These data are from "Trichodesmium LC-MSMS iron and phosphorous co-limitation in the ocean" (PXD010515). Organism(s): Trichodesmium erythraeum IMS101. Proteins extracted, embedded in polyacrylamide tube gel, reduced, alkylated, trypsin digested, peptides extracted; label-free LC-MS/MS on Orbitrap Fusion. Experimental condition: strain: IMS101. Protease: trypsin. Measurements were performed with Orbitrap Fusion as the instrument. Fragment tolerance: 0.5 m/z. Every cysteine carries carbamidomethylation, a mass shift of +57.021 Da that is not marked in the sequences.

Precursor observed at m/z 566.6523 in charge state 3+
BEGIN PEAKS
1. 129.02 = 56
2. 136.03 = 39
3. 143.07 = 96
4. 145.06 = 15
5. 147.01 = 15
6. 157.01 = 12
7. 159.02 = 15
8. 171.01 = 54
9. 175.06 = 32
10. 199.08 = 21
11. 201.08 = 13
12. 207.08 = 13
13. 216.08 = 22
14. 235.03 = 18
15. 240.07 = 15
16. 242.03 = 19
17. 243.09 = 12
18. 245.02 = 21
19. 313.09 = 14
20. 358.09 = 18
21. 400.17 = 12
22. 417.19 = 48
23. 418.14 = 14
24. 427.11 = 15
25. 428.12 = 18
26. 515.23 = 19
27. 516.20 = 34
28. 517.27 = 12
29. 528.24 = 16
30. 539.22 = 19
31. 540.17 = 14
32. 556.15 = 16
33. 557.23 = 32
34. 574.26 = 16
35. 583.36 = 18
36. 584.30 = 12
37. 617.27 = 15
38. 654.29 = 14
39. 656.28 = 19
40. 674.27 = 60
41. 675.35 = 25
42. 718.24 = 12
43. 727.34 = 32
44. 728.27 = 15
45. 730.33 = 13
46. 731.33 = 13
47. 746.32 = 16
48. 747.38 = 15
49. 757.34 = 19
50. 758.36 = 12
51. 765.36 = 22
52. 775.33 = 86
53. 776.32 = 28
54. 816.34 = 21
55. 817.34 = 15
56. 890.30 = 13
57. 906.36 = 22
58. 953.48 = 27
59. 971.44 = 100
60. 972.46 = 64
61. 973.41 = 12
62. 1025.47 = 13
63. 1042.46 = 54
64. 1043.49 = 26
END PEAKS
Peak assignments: 175.06 y1 +R, 417.19 y3 +IE, 516.20 y4 +V, 617.27 y5 +T, 674.27 y6 +G, 775.33 y7 +T, 971.44 y9 +PV, 1042.46 y10 +A, 171.01 b2 +AV, 528.24 b5 +EDL, 656.28 b6 +K, 727.34 b7 +A, 157.01 y1-H2O, 400.17 y3-NH3, 757.34 y7-H2O, 953.48 y9-H2O, 1025.47 y10-NH3, 143.07 a2, 418.14 y3 13C, 517.27 y4 13C, 675.35 y6 13C, 728.27 b7 13C, 776.32 y7 13C, 972.46 y9 13C, 1043.49 y10 13C
Putative peptide: AVEDLKAPVTGTVIER
Probability correct: 99%
Other possibilities: none close
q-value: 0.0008; Taxon: Trichodesmium erythraeum; Observed mass: 1696.935 Da